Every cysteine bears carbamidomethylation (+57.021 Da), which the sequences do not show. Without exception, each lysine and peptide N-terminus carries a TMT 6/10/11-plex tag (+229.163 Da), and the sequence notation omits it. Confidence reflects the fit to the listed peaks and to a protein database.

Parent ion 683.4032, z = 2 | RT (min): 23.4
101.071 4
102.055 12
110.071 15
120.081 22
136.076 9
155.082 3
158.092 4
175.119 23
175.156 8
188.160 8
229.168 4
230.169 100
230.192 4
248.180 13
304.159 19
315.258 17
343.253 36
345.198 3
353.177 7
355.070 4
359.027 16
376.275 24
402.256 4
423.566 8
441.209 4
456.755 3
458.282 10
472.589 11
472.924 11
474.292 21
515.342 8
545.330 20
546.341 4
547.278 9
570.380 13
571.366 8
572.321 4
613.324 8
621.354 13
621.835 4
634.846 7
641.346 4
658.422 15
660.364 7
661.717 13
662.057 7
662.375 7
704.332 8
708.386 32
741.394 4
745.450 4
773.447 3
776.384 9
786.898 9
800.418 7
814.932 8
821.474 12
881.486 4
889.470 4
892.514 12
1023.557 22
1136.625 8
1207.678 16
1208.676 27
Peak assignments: y(1) +K (376.28), y(4) +GGM (621.35), y(5) +S (708.39), y(6) +L (821.47), y(7) +A (892.51), y(8) +M (1023.56), b(1) +I (343.25), b(2) +M (474.29), b(3) +A (545.33), b(4) +L (658.42), b(5) +S (745.45), a(1) (315.26), tag ion (230.17)
Sequences that fit:
  IMALSGGMK (99%)
Modified residues: only the fixed ones | Molecular formula: C54[13C]8H110N12[15N]2O15S2 | Theoretical neutral mass: 1364.7926 Da | Explained intensity: 43% | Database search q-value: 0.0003 | Protein match: ABC transporter ATP-binding protein (D0Y83_10235, A0A5P6NC96) | Location: 132-140 | Organism: Qipengyuania flava | Neutral mass: 1364.792 Da | Order taken from the database: G6-M8

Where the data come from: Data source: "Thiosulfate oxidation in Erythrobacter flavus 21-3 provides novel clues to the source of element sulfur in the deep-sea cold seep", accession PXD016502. The sample was sourced from Qipengyuania flava. The proteins were cleaved with trypsin. Note that the data were acquired on Q Exactive Plus with HCD fragmentation.